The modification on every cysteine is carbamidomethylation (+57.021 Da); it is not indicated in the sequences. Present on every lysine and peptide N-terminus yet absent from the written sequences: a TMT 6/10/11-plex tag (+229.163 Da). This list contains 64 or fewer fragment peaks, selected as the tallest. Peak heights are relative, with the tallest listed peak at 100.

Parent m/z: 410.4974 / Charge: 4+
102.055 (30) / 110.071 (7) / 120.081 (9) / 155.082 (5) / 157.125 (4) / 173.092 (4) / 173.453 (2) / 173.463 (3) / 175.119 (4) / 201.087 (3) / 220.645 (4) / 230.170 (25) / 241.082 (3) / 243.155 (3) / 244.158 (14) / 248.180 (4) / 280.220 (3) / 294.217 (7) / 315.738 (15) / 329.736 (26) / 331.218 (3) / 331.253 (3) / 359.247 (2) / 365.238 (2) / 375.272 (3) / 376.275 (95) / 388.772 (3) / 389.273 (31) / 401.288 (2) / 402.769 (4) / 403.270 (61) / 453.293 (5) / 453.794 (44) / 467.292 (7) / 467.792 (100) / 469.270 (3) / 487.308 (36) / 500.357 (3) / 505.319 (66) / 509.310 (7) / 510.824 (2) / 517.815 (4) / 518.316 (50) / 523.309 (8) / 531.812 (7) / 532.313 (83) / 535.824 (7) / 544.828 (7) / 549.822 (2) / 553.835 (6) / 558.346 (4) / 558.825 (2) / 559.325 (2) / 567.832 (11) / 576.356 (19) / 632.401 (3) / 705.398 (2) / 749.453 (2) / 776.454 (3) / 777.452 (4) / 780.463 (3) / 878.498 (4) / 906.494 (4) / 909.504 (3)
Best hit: KAFEEAEK (prob. 99%)
Mods: only the fixed ones
Formula: C66[13C]12H126N13[15N]3O21
Calculated monoisotopic mass: 1637.9597 Da
Explained intensity: 68%
Cleavages seen: 7 of 7
Source protein: Transitional endoplasmic reticulum ATPase (VCP, P55072)
Location: 288-295
Taxon: Homo sapiens
Observed mass: 1637.960 Da
Order taken from the database: none
Peak assignments: 467.792 -> b4²⁺; 376.275 -> y1; 532.313 -> b5²⁺; 505.319 -> y2; 403.270 -> b3²⁺; 487.308 -> y2-H2O; 102.055 -> imm E; 329.736 -> b2²⁺; 230.170 -> intact tag; 576.356 -> y3; 244.158 -> y2-H2O²⁺; 567.832 -> b6²⁺; 120.081 -> imm F; 523.309 -> b5-H2O²⁺; 294.217 -> b1²⁺; 558.346 -> y3-H2O; 173.092 -> internal-EA-CO; 201.087 -> internal-EA; 359.247 -> y1-NH3; 705.398 -> y4; 558.825 -> b6-H2O²⁺; 559.325 -> y3-NH3

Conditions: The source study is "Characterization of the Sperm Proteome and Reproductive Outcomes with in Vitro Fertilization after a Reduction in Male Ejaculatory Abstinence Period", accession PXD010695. The origin of the sample is Homo sapiens. Sample conditions: material: sperm from semen; clinical group: normal. The peptides result from digestion with trypsin. The fragmentation method was HCD, and the measurements were made on Orbitrap Fusion.